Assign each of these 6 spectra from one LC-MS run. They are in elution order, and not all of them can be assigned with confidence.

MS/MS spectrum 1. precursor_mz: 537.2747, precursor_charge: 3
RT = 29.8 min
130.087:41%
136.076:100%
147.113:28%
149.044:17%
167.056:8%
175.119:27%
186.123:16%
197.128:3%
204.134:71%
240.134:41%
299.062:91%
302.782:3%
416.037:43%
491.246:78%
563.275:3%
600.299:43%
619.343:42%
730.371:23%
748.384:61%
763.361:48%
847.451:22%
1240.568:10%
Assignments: 147.11 = y1 +K, 204.13 = y2 +G, 491.25 = y5 +GTQ[+0.9840], 619.34 = y6 +K, 748.38 = y7 +E, 847.45 = y8 +V, 563.28 = y10++ +DY, 1240.57 = y11 +N[+0.9840], 600.30 = b5, 763.36 = b6 +Y, 130.09 = y1-NH3, 186.12 = y2-H2O, 730.37 = y7-H2O, 240.13 = b2-NH3, 136.08 = immonium Y
Peptide call: KQIN[+0.9840]DYVEKGTQ[+0.9840]GK, probability 98%
Precursor mass error: +1.7 ppm | Explained intensity: 77% | Measured neutral mass: 1608.802 Da | Residues whose order the peaks leave open: K1-I3, G10-Q12

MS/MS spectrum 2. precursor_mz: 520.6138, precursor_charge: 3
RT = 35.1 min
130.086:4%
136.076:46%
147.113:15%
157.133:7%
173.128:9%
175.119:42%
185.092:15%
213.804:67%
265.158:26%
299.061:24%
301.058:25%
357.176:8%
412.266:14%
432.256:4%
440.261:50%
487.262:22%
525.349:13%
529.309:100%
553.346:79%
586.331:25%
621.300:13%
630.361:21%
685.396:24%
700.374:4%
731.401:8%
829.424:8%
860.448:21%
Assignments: 175.12 = y1 +R, 432.26 = y4 +GTV, 529.31 = y5 +P, 265.16 = y5++, 630.36 = y6 +T, 731.40 = y7 +T, 860.45 = y8 +Q[+0.9840], 440.26 = b4, 553.35 = b5 +I, 700.37 = b6 +M[+15.9949], 829.42 = b7 +Q[+0.9840], 412.27 = a4, 525.35 = a5, 185.09 = internal-SP, 357.18 = internal-TTPG
Peptide call: RSPVIM[+15.9949]Q[+0.9840]TTPGTVR, probability 90%
Precursor mass error: +3.7 ppm | Explained intensity: 59% | Measured neutral mass: 1558.820 Da | Residues whose order the peaks leave open: R1-V4, G11-V13

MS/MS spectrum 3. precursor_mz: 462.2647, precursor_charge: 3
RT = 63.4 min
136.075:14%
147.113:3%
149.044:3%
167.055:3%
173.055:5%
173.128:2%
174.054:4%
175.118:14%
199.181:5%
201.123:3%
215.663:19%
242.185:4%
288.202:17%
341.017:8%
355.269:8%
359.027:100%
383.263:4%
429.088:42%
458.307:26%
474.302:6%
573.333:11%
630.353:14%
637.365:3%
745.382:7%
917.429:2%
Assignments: 175.12 = y1 +R, 288.20 = y2 +L, 458.31 = y4 +GL, 573.33 = y5 +N[+0.9840], 630.35 = y6 +G, 745.38 = y7 +D, 917.43 = y9 +GN[+0.9840], 242.19 = b2 +IK, 355.27 = b3 +L
Peptide call: IKLIGN[+0.9840]DGN[+0.9840]GLLR, probability 50%; else IKLIGN[+0.9840]DGN[+0.9840]GILR, probability 50%
Measured neutral mass: 1383.772 Da

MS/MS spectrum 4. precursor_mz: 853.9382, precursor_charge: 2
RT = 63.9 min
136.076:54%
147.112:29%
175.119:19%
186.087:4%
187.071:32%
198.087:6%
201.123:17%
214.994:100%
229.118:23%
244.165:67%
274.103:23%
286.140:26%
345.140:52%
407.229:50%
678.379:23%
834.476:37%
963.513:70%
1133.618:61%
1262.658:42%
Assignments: 147.11 = y1 +K, 244.17 = y2 +P, 407.23 = y3 +Y, 678.38 = y6 +TGI, 834.48 = y8 +GV, 963.51 = y9 +E, 1133.62 = y11 +GI, 1262.66 = y12 +E, 345.14 = b4, 198.09 = b3-H2O, 187.07 = internal-GE, 201.12 = internal-VT, 229.12 = internal-EV, 274.10 = internal-SGE, 286.14 = internal-GEV, 136.08 = immonium Y
Peptide call: ASGEVEGIEGVTGIYPK picked at isotope +1, probability 99%
Explained intensity: 83% | Measured neutral mass: 1705.862 Da (M+1 peak) | Residues whose order the peaks leave open: A1-E4, G7-I8, G10-V11, T12-I14

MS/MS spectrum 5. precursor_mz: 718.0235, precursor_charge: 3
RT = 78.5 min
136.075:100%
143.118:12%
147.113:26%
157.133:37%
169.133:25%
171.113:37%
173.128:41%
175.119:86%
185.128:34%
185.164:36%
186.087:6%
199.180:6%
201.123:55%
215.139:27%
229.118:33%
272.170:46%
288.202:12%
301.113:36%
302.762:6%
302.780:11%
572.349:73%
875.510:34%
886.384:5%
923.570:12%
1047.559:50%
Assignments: 175.12 = y1 +R, 288.20 = y2 +I, 572.35 = y5 +GQV, 875.51 = y8 +GVF, 1047.56 = y10 +GD, 186.09 = b2 +GQ, 301.11 = b3 +D, 886.38 = b9
Peptide call: GQDPSSQSVFAGDGVFGQVIR picked at isotope +1, probability 90%
Explained intensity: 36% | Measured neutral mass: 2151.049 Da (M+1 peak) | Residues whose order the peaks leave open: G1-Q2, P4-V9, F10-A11, G12-D13, G14-F16, G17-V19

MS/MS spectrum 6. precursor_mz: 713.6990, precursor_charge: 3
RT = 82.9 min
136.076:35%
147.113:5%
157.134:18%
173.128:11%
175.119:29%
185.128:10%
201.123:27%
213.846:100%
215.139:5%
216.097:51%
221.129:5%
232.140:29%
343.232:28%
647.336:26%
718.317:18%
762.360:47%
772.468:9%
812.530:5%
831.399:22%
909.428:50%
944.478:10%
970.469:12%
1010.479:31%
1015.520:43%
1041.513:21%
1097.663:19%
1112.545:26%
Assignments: 175.12 = y1 +R, 647.34 = y5, 762.36 = y6 +D, 909.43 = y7 +F, 1010.48 = y8 +T, 718.32 = b6, 831.40 = b7 +I, 944.48 = b8 +L, 1015.52 = b9 +A, 157.13 = internal-LA-CO, 185.13 = internal-LA, 215.14 = internal-LT, 136.08 = immonium Y
Peptide call: YRPDADILALTFDELTER picked at isotope +1, probability 99%
Explained intensity: 50% | Measured neutral mass: 2138.075 Da (M+1 peak) | Residues whose order the peaks leave open: Y1-D6, E14-E17

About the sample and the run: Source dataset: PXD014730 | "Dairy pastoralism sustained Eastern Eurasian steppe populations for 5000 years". Ancient dental calculus from individuals at archaeological sites in the Eastern Eurasian steppe was analysed by shotgun proteomics to detect dietary milk proteins. The aim was to date the onset of ruminant and horse dairying across about 5000 years. Recorded for this sample: organism: Homo sapiens (ancient); material: dental calculus; extract: demineralized, SP3 protein extraction. Digestion of the proteins employed trypsin. Source instrument: Q Exactive.